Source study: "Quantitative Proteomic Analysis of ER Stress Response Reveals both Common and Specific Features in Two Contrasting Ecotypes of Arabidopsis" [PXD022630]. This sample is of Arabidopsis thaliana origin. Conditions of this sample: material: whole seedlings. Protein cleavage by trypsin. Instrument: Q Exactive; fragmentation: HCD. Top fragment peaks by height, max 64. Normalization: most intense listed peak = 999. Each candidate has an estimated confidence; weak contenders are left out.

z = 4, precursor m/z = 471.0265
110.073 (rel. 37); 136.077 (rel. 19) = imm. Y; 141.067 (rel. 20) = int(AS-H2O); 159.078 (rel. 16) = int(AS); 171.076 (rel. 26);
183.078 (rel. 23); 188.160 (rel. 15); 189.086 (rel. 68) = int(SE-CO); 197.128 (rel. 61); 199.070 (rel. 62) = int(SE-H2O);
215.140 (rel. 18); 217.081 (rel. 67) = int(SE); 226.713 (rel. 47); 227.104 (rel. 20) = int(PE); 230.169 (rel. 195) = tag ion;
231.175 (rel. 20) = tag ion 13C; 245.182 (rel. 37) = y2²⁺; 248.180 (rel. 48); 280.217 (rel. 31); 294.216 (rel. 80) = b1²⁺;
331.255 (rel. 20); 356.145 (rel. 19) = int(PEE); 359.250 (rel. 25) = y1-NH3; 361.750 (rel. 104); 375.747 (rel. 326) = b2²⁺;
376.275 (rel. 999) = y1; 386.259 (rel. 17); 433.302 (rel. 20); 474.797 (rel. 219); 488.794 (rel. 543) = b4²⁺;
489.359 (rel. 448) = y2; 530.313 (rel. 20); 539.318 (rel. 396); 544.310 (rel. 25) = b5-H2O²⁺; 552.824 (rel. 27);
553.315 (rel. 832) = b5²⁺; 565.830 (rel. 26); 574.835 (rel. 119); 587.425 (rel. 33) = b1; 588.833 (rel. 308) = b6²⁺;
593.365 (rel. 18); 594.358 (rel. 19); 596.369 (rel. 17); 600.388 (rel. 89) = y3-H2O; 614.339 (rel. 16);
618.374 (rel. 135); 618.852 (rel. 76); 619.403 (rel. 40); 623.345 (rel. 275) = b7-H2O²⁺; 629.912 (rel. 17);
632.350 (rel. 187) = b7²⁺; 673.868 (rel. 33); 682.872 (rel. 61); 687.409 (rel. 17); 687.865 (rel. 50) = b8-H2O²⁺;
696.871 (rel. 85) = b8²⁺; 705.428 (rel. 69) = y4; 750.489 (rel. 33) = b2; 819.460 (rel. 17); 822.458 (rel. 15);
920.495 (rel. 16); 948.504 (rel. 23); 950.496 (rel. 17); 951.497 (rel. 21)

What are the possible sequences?
[+229.1629]-K[+229.1629]YPEEASELK[+229.1629]
Reliability: 0.99

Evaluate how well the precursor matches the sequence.
Since the calculated m/z is 471.0289, the error works out to -5.0 ppm.

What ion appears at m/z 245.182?
m/z 245.182 represents y2²⁺, namely the last 2 residues (LK), charge 2+.

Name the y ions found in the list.
y1, y2 and y4.